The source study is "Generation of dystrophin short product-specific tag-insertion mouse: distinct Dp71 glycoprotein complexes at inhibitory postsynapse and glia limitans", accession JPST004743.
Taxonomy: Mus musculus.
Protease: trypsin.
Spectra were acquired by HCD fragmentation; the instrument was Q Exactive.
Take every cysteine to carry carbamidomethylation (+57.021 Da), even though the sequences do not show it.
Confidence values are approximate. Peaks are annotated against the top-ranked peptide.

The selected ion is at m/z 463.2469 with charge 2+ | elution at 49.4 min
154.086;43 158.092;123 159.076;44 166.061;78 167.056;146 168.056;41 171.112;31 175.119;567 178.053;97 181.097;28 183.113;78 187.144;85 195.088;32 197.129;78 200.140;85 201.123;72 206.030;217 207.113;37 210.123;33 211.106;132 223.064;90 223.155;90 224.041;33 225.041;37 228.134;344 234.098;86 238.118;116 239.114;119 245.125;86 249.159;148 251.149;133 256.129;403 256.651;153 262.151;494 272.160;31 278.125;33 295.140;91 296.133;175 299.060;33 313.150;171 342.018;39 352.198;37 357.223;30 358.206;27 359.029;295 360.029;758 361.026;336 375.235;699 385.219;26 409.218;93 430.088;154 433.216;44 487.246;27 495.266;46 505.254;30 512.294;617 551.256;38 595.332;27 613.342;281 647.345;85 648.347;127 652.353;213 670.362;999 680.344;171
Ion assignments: 158.092: y1-NH3+, 159.076: internal GT, 171.112: internal LG, 175.119: y1+, 183.113: internal LS-H2O, 201.123: internal LS, 223.155: internal HL-CO, 228.134: a2+, 238.118: b2-H2O+, 239.114: internal TH, 245.125: y2-NH3+, 251.149: internal HL, 256.129: b2+, 256.651: y4++, 262.151: y2+, 272.160: internal LGT, 278.125: internal GTH-H2O, 295.140: b3-H2O+, 296.133: internal GTH, 313.150: b3+, 352.198: internal THL, 357.223: y3-H2O+, 358.206: y3-NH3+, 375.235: y3+, 409.218: internal LGTH, 495.266: y4-NH3+, 512.294: y4+, 551.256: b5+, 595.332: y5-H2O+, 613.342: y5+, 652.353: y6-H2O+, 670.362: y6+
Shortlist:
  (fo)-NLGTHLSR, probability 90%
Mods: formylation on the N-terminus | Precursor mass error: +1.6 ppm | Intensity explained: 64% | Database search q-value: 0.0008 | Observed mass: 924.479 Da